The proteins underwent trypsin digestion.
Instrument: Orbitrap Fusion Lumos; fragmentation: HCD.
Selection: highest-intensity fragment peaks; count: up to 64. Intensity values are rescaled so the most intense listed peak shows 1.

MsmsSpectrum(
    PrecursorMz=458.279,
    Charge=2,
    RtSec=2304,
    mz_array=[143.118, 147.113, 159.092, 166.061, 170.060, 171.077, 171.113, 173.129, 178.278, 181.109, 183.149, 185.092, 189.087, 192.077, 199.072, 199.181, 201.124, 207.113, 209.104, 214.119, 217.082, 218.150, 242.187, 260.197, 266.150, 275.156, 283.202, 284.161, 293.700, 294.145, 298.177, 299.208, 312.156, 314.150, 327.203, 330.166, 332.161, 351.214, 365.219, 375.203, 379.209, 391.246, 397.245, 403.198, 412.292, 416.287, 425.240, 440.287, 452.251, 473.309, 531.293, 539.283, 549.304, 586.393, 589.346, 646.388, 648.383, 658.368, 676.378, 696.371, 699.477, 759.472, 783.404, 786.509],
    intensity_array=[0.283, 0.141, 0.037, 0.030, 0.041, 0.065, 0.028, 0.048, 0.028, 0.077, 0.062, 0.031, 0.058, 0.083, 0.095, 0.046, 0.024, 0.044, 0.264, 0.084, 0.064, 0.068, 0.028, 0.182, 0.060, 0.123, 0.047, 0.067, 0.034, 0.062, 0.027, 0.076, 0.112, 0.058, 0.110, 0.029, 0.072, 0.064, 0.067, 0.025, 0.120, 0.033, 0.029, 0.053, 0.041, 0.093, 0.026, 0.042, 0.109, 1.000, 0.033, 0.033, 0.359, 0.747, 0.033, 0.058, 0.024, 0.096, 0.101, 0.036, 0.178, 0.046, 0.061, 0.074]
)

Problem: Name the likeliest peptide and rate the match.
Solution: ESILGGVLK
Assignment confidence: 99%

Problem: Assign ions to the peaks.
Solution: 147.113 -> y1+; 173.129 -> internal SI-CO; 189.087 -> a2+; 199.072 -> b2-H2O+; 201.124 -> internal SI; 214.119 -> internal GGV; 217.082 -> b2+; 242.187 -> y2-H2O+; 260.197 -> y2+; 293.700 -> y6++; 312.156 -> b3-H2O+; 327.203 -> internal LGGV; 330.166 -> b3+; 416.287 -> y4+; 425.240 -> b4-H2O+; 473.309 -> y5+; 539.283 -> b6-H2O+; 586.393 -> y6+; 699.477 -> y7+; 786.509 -> y8+
Likely co-fragmented peptide: GIAHPISFPSFAK [z=3] - 171.113 -> b2+; 218.150 -> y2+; 365.219 -> y3+; 379.209 -> b4+; 452.251 -> y4+; 549.304 -> y5+; 589.346 -> b6+; 676.378 -> b7+; 696.371 -> y6+; 783.404 -> y7+